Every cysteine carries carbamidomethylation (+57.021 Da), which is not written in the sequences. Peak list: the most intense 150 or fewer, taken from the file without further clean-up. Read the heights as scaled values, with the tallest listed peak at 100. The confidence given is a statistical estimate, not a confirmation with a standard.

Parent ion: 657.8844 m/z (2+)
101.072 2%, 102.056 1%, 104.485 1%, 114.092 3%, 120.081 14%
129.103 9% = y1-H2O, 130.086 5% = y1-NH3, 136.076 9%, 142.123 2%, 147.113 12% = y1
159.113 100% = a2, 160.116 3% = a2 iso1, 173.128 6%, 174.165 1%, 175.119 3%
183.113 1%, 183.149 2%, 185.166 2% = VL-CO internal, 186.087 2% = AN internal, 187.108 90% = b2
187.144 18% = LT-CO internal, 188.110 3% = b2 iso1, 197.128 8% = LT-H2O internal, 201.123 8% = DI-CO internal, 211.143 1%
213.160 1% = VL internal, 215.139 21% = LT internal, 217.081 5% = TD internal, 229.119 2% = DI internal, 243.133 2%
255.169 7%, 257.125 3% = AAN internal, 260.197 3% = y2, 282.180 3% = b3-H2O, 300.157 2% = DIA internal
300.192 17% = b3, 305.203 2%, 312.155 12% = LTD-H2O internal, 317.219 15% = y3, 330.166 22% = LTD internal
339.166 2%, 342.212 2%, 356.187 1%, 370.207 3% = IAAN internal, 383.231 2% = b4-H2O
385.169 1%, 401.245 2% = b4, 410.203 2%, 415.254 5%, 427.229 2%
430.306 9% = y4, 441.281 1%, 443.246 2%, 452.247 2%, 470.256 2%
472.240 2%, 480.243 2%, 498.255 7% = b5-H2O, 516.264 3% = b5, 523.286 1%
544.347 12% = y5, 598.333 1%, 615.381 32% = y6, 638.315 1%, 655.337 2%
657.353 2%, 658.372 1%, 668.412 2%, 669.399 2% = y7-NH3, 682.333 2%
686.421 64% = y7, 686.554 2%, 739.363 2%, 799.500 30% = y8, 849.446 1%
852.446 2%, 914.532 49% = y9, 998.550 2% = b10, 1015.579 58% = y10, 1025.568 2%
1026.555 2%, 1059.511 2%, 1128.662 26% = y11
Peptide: SVLTDIAANLGIK (confident, 99%)
Molecular formula: C58H103N15O19; Precursor mass error: -0.9 ppm; Matched intensity: 86%; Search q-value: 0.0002

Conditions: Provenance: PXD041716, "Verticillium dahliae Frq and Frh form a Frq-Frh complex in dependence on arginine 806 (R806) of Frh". Sample: Verticillium dahliae JR2. The sample: strain: JR2; material: mycelium; medium: simulated xylem medium; time: 2 days; extract: GFP pull-down eluate. Enzyme used for proteolysis: trypsin. Recorded on Q Exactive HF. Fragment m/z values are singly charged equivalents where a charge could be assigned, and as recorded otherwise.